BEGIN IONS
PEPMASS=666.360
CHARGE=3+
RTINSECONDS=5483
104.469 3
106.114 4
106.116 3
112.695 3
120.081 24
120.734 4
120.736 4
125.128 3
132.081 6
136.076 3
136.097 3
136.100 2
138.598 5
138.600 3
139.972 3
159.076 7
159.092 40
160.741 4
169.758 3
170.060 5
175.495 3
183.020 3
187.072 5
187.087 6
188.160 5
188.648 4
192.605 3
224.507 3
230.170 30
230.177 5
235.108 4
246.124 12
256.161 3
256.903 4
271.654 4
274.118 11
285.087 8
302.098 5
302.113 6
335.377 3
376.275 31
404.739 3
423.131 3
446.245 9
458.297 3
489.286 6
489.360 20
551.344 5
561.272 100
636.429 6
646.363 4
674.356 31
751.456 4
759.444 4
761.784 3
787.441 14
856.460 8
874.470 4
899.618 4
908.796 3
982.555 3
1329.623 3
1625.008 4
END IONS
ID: (tmt)-TDDIISWDADFLK(tmt)
Reliability: 0.99
Modified residues: a TMT 6/10/11-plex tag on the N-terminus and a TMT 6/10/11-plex tag on K13
Chemical formula: C86[13C]8H143N17[15N]2O28
Matched intensity: 71%
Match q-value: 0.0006
From protein: GEO01111p1 (SkpA, O77430)
Species: Drosophila melanogaster
Neutral mass: 1996.058 Da
Fragment assignments: 561.272 b3; 159.092 immonium W; 674.356 b4; 376.275 y1; 230.170 intact tag; 120.081 immonium F; 489.360 y2; 787.441 b5; 246.124 int SW-CO; 274.118 int SW; 446.245 b2; 856.460 b6-H2O; 159.076 int DA-CO; 636.429 y3; 302.113 int WD; 302.098 int DAD; 187.072 int DA; 874.470 b6; 751.456 y4; 646.363 a4; 759.444 a5

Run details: Taxonomy: Drosophila melanogaster. Experimental condition: material: whole embryos; time: 3-5 h after egg laying (post-MZT); extract: iPOND streptavidin pull-down of EdU-labelled nascent chromatin; multiplexed conditions: EdU pulse and thymidine chase replicates. Enzyme: trypsin. Method used for fragmentation: HCD.